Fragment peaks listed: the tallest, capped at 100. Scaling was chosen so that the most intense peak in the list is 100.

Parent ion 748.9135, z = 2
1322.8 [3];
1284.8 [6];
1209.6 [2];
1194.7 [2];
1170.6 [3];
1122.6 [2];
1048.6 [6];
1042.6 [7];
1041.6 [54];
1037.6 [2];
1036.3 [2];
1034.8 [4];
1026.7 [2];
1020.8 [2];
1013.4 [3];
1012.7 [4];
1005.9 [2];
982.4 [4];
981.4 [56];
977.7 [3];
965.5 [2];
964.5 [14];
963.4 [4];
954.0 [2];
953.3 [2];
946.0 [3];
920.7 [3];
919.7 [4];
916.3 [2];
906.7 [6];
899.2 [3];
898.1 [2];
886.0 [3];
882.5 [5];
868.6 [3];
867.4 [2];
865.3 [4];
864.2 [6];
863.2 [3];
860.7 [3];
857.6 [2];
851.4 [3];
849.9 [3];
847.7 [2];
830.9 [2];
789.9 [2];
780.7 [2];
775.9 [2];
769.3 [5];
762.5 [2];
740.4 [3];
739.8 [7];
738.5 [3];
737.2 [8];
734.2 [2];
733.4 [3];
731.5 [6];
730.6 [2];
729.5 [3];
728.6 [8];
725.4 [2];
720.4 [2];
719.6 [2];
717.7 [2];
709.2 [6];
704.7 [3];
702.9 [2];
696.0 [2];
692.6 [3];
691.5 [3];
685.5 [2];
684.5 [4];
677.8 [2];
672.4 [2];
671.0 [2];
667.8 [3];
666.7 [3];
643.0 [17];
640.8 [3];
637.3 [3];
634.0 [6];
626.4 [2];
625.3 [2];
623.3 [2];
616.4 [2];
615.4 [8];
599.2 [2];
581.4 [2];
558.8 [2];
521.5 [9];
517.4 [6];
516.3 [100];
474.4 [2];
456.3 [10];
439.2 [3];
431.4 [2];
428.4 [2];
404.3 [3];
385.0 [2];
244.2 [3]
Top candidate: VINEPSELVPMLR, probability 99%
Elemental formula: C66H113N17O20S | Calculated mass: 1495.8069 Da | Bonds covered: 8 of 12 | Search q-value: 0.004 | Stretches of unproven order: V1-I2, P5-E7, P10-M11
Fragment assignments: 516.3 is y4 | 981.4 is b9 | 1041.6 is y9 | 643.0 is y11^2 | 964.5 is b9-NH3 | 456.3 is b4 | 521.5 is y9^2 | 615.4 is y5 | 1042.6 is y9 13C | 517.4 is y4 13C | 882.5 is b8 | 769.3 is b7 | 982.4 is b9 13C | 1170.6 is y10 | 439.2 is b4-NH3 | 1322.8 is b12 | 965.5 is b9-NH3 13C | 1209.6 is b11 | 616.4 is y5 13C

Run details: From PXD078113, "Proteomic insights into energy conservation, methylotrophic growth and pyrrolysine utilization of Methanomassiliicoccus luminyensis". Species: Methanomassiliicoccus luminyensis B10. Sample details: strain: B10 (DSM 25720); material: cell pellet; medium: Mpt1 medium with 16.7 mM trimethylamine; setting: anoxic batch culture, H2/CO2 80:20, 37 °C, dark; time: early exponential growth phase; extract: whole-cell protein, SDS-PAGE in-gel digest. The sample was digested using trypsin. For these measurements the instrument was LTQ Orbitrap and fragmentation was done by CID. MS2 resolution: low (0.5 m/z tolerance).